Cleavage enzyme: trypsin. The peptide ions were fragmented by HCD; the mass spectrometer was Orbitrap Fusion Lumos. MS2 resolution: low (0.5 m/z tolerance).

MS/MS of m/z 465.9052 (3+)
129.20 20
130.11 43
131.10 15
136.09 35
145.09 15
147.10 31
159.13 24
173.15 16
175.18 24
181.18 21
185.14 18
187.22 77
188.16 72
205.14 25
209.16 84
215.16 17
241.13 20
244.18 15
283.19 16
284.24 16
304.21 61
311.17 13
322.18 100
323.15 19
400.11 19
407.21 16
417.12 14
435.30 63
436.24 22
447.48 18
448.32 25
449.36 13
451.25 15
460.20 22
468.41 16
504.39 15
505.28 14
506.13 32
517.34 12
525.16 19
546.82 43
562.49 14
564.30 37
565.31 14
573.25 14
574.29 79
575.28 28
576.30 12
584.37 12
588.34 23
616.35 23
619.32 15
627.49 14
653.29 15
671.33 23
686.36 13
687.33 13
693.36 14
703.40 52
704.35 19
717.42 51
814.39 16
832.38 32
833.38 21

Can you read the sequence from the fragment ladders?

Neutral precursor mass: 1394.694 Da, from m/z 465.9052 at charge 3+.

y series, read from the C-terminus, beginning at water plus a proton (19.018):
y1 205.14: +186.12 = W
y2 304.21: +99.07 = V
y4 574.29: +270.08 = maybe N + R; order not shown
y5 703.40: +129.11 = E
y6 832.38: +128.98 = E
Gap between the last y ion and the whole peptide (MH+): 563.32 = a gap, not read here

Reading the b ions from the N-terminus, with a proton (1.007) as the start:
b2 209.16: +208.15 = maybe A + H; order not shown
b3 322.18: +113.02 = L/I
b4 435.30: +113.12 = L/I
b5 564.30: +129.00 = E
b6 693.36: +129.06 = E

Combined: <208.15>LLEEE<270.08>VW. These steps give only the mass of each gap. Read L as L or I.

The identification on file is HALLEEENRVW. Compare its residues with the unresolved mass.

- HA: calculated 208.096, observed 208.15
- NR: calculated 270.144, observed 270.08
Calculated mass 1394.694 Da; observed 1394.694 Da.

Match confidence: confident, 99%
Ion assignments: {"W immonium": 159.13, "a2": 181.18, "y1": 205.14, "b2": 209.16, "y2": 304.21, "b3": 322.18, "b4": 435.30, "b4 M+1": 436.24, "b9++": 546.82, "b5": 564.30, "b5 M+1": 565.31, "y4": 574.29, "y4 M+1": 575.28, "y5-NH3": 686.36, "b6": 693.36, "y5": 703.40, "y5 M+1": 704.35, "y6": 832.38, "y6 M+1": 833.38}